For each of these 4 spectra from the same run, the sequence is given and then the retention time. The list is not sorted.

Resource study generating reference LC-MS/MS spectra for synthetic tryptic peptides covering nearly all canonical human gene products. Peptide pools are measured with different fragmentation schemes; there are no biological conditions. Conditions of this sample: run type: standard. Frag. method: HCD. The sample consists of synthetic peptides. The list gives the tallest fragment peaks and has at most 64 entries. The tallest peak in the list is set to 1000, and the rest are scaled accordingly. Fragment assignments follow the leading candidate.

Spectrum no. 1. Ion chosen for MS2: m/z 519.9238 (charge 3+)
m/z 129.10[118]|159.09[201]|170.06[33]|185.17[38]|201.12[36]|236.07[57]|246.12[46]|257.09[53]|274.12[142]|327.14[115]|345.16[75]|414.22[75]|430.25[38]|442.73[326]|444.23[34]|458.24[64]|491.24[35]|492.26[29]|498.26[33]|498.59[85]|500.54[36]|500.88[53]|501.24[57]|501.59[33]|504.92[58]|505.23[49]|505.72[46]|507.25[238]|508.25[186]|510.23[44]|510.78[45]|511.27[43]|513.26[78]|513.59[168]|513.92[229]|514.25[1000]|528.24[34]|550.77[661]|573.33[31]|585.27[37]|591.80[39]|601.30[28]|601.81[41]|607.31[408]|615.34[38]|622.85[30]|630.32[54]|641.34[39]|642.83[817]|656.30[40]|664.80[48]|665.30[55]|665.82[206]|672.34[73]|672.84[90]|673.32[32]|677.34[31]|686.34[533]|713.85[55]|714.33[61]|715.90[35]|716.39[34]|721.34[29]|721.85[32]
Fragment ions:
* 414.22 = y7++
* 442.73 = y8++
* 507.25 = y9++
* 550.77 = y10++
* 607.31 = y11++
* 642.83 = y12++
* 686.34 = y13++
* 274.12 = b2
* 345.16 = b3
* 458.24 = b4
* 677.34 = y13-H2O++
* 327.14 = b3-H2O
* 656.30 = b6-H2O
* 246.12 = a2
* 430.25 = a4
* 513.92 = p-H2O+++
* 514.25 = p-NH3+++
* 201.12 = internal LS
* 159.09 = W immonium
Plausible peptides: {"WSALSEGPC[Carbamidomethyl]APRAR": "almost certain"}
Elution time: 27.9 minutes

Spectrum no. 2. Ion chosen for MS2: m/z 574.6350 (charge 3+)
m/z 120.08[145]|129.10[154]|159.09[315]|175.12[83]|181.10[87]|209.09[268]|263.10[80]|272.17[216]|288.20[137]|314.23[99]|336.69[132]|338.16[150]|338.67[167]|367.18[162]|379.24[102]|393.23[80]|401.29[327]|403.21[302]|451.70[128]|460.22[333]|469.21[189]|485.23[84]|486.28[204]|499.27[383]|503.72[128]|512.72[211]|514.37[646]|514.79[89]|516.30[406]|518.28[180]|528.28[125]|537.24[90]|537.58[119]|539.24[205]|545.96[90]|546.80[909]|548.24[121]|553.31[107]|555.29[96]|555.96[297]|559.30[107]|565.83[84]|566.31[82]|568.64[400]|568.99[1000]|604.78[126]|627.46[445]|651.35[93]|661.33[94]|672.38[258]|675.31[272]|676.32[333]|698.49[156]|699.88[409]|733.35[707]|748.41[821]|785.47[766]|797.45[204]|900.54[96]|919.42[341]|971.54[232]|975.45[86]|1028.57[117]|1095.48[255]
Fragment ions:
* 175.12 = y1
* 272.17 = y2
* 403.21 = y3
* 516.30 = y4
* 676.32 = y5
* 338.67 = y5++
* 733.35 = y6
* 367.18 = y6++
* 919.42 = y7
* 460.22 = y7++
* 651.35 = y10++
* 699.88 = y11++
* 748.41 = y12++
* 499.27 = y4-NH3
* 451.70 = y7-NH3++
* 209.09 = b2-H2O
* 559.30 = b5-H2O
* 672.38 = b6-H2O
* 336.69 = b6-H2O++
* 785.47 = b7-H2O
* 393.23 = b7-H2O++
* 971.54 = b8-H2O
* 486.28 = b8-H2O++
* 1028.57 = b9-H2O
* 514.79 = b9-H2O++
* 159.09 = W immonium
Plausible peptides: {"EPPPRLLWGC[Carbamidomethyl]LMPR": "almost certain"}
Elution time: 47.5 minutes

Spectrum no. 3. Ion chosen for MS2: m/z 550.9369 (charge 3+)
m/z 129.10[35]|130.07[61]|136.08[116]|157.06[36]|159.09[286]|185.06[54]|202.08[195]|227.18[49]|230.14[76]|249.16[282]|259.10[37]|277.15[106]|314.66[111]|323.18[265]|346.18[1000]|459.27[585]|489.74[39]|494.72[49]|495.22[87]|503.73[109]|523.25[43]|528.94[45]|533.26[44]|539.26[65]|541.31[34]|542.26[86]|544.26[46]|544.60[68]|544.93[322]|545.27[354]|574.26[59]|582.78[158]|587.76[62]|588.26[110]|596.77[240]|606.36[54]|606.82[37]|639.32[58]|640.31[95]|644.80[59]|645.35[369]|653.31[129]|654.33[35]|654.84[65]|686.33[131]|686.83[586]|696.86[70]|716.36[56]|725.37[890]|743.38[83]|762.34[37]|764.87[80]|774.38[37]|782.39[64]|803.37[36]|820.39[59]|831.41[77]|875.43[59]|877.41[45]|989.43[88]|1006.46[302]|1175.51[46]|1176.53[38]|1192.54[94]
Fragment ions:
* 346.18 = y3
* 459.27 = y4
* 230.14 = y4++
* 645.35 = y5
* 323.18 = y5++
* 774.38 = y6
* 831.41 = y7
* 640.31 = y10++
* 696.86 = y11++
* 725.37 = y12++
* 782.39 = y13++
* 202.08 = b2
* 259.10 = b3
* 820.39 = b7
* 877.41 = b8
* 1006.46 = b9
* 503.73 = b9++
* 1192.54 = b10
* 596.77 = b10++
* 653.31 = b11++
* 314.66 = y5-NH3++
* 716.36 = y12-H2O++
* 185.06 = b2-NH3
* 803.37 = b7-NH3
* 989.43 = b9-NH3
* 494.72 = b9-H2O++
* 495.22 = b9-NH3++
* 1175.51 = b10-NH3
* 587.76 = b10-H2O++
* 588.26 = b10-NH3++
* 644.80 = b11-NH3++
* 544.93 = p-H2O+++
* 545.27 = p-NH3+++
* 136.08 = Y immonium
* 159.09 = W immonium
Plausible peptides: {"SNGLRYEGEWLGNR": "almost certain"}
Elution time: 32.7 minutes

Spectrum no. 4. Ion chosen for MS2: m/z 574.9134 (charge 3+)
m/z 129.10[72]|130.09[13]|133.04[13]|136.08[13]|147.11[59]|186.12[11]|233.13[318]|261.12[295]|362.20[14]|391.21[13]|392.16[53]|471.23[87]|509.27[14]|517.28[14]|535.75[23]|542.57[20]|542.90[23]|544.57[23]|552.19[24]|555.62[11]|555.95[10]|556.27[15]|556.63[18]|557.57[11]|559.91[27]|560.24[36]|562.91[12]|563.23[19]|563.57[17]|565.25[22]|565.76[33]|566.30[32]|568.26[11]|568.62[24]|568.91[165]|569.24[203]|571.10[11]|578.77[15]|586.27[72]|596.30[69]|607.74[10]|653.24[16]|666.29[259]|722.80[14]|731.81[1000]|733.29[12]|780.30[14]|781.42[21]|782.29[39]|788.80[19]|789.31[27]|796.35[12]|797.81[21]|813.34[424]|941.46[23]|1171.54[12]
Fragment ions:
* 147.11 = y1
* 362.20 = y3
* 509.27 = y4
* 596.30 = y5
* 781.42 = y7
* 391.21 = y7++
* 941.46 = y8
* 471.23 = y8++
* 535.75 = y9++
* 1171.54 = y10
* 586.27 = y10++
* 666.29 = y11++
* 731.81 = y12++
* 813.34 = y13++
* 542.57 = y13+++
* 261.12 = b2
* 392.16 = b3
* 552.19 = b4
* 653.24 = b5
* 782.29 = b6
* 607.74 = b10++
* 129.10 = y1-H2O
* 130.09 = y1-NH3
* 722.80 = y12-H2O++
* 780.30 = b13-NH3++
* 233.13 = a2
* 568.91 = p-H2O+++
* 569.24 = p-NH3+++
* 186.12 = internal GK
* 133.04 = C(cam) immonium
* 136.08 = Y immonium
* 542.90 = y13+++ iso1
Plausible peptides: {"PYMC[Carbamidomethyl]TEC[Carbamidomethyl]GKSFSQK": "almost certain"}
Elution time: 21.6 minutes